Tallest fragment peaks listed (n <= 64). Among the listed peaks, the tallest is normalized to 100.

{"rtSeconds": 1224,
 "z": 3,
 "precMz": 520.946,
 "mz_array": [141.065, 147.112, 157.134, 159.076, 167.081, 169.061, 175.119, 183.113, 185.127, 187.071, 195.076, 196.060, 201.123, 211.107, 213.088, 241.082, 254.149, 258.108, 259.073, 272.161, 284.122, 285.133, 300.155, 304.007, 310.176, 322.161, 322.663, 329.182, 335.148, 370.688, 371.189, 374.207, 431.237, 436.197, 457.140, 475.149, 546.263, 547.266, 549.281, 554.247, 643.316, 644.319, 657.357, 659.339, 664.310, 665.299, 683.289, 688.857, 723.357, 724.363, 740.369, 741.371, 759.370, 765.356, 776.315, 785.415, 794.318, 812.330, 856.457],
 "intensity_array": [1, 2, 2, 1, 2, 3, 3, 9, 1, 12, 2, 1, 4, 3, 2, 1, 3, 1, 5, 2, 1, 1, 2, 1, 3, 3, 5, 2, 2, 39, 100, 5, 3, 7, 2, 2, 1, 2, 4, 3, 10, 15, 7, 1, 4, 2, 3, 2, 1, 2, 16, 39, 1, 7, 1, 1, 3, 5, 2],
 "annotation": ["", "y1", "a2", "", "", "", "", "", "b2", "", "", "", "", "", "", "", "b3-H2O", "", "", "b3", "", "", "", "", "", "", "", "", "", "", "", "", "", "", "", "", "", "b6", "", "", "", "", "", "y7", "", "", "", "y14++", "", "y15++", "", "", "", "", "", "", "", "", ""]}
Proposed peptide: LASTSSVQKPTGAEGK
ID confidence: 0.90
Could also be: -
Theoretical neutral mass: 1559.8155 Da
Bonds covered: 6 of 15
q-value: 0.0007
Protein match: Transforming acidic coiled-coil containing protein 1 (TACC1, A0A3Q1LSQ0)
Residues: 446-461
Apparently also in the isolation window: EGIPPDQQR (2+, m/z 520.26): y1 175.119, b2 187.071, b3 300.155, y3 431.237, y4 546.263, y5 643.316, y6 740.369

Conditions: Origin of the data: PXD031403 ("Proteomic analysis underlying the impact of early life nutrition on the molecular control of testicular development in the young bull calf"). The sample was obtained from Bos taurus. Experimental condition: material: testes parenchyma. Protease used: trypsin. Instrument used: Q Exactive. Fragmentation used: HCD.